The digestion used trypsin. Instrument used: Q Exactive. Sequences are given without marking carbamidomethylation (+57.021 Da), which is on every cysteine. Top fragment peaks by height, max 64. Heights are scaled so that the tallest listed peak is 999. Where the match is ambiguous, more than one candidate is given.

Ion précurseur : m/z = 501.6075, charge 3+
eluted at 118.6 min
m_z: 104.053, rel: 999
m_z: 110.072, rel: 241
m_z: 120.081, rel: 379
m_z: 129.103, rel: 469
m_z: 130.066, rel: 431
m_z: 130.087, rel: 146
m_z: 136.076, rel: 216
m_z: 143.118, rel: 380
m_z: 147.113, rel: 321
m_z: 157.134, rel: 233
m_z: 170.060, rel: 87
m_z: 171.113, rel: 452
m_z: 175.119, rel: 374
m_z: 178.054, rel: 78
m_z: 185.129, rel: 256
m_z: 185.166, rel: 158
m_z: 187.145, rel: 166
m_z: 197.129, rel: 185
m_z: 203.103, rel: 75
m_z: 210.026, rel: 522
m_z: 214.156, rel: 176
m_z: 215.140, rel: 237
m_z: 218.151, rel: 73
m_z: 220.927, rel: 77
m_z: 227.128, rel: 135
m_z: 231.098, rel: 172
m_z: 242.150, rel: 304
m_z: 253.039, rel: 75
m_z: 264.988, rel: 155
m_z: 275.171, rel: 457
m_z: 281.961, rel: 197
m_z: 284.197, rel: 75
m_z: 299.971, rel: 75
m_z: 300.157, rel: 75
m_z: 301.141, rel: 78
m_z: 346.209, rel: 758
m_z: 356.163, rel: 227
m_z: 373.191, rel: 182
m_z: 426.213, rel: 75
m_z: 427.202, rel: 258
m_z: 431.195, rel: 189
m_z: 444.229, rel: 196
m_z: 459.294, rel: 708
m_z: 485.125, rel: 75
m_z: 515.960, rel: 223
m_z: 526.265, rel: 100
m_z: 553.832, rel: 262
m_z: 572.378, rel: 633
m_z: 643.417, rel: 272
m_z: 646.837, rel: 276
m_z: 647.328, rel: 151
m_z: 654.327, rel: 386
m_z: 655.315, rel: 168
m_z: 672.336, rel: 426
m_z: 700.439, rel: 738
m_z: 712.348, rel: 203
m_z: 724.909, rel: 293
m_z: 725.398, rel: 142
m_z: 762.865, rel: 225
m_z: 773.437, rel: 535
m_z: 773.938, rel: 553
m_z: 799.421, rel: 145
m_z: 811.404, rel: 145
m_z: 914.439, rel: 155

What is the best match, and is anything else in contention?
QLMALDMGALIAGAK (very strong)

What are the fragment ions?
147.113: y1
218.151: y2
275.171: y3
346.209: y4
459.294: y5
572.378: y6
643.417: y7
700.439: y8
242.150: b2
373.191: b3
444.229: b4
672.336: b6
129.103: y1-H2O
130.087: y1-NH3
356.163: b3-NH3
426.213: b4-H2O
427.202: b4-NH3
654.327: b6-H2O
655.315: b6-NH3
214.156: a2
157.134: internal-AL-CO
185.129: internal-AL
300.157: internal-ALD
431.195: internal-MALD
104.053: immonium M

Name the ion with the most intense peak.
That peak, m/z 104.053, is immonium M: the immonium ion of methionine.